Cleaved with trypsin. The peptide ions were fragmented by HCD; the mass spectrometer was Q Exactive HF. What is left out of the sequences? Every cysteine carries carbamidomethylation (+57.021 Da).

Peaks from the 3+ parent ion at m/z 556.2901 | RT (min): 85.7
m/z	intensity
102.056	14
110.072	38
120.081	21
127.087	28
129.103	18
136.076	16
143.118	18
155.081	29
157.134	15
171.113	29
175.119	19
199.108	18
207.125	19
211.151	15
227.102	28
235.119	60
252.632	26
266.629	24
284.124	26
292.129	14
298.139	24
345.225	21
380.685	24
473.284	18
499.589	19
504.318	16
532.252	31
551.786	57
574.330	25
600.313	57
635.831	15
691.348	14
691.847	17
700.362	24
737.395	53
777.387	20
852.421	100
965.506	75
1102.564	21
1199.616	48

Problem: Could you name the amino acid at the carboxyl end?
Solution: That is arginine (R).

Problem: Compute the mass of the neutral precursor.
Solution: 1665.848 Da = 3 × (m/z − 1.00728).

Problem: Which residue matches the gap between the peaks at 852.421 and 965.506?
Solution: The distance between the peaks is 113.085, which fits the residue mass of leucine or isoleucine (L/I), 113.084.

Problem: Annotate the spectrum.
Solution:
y1: 175.119
y3: 345.225
y4: 473.284
y5: 574.330
y6: 737.395
y7: 852.421
y8: 965.506
y9: 1102.564
y9++: 551.786
y10: 1199.616
y10++: 600.313
y11++: 635.831
y13+++: 499.589
y14++: 777.387
b2: 171.113
y12-H2O++: 691.348
a2: 143.118
GP-CO internal: 127.087
GP internal: 155.081
PE-CO internal: 199.108
PH-CO internal: 207.125
PE internal: 227.102
PH internal: 235.119
GPE internal: 284.124
PEA internal: 298.139
PEAPH internal: 532.252
imm E: 102.056
imm H: 110.072
imm Y: 136.076
y12-H2O++ isotope: 691.847

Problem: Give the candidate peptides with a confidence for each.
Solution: LGPEAPHIDYTQLGR
Confidence in the match: almost certain, 99%
Other possibilities: none